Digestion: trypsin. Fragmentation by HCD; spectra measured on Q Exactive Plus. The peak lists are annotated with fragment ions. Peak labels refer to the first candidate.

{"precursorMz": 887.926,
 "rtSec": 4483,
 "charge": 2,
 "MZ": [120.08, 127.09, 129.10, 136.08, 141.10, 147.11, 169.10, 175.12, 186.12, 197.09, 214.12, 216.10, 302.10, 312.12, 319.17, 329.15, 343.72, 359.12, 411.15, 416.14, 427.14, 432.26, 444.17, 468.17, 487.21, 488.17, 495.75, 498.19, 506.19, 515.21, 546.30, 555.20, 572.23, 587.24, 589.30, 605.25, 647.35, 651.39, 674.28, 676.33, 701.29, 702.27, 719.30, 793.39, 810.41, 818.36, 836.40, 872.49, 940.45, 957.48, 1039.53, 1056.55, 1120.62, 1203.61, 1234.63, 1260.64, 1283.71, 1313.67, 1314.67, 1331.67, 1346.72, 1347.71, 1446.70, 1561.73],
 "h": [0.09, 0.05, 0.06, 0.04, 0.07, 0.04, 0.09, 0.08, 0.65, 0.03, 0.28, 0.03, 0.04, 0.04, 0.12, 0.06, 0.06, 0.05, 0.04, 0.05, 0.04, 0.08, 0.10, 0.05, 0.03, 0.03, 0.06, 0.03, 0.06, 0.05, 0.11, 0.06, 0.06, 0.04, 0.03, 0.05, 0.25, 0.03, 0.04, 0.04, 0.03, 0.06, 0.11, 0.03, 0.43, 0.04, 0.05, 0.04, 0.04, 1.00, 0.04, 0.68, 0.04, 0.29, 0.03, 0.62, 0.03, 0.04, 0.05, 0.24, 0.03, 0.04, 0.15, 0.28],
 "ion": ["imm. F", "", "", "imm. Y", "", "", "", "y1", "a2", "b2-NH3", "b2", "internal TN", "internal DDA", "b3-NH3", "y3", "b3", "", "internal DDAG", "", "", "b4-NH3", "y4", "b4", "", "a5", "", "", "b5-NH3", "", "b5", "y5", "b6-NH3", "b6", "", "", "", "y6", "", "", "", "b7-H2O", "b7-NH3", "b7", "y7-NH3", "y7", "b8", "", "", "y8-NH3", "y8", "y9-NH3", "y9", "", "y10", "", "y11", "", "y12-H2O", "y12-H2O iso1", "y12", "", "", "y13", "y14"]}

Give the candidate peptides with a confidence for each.
NVDDAGFVFYTNLGSR (prob. 0.99)

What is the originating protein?
Pyridoxine/pyridoxamine 5'-phosphate oxidase (pdxH, Q9KKM4), residues 66 to 81.

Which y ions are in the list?
y1, y3, y4, y5, y6, y7, y8, y9, y10, y11, y12, y13 and y14.

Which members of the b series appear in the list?
b2, b3, b4, b5, b6, b7 and b8.

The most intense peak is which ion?
The peak at m/z 957.48 is assigned to y8, which represents the last 8 residues (FYTNLGSR), charge 1+.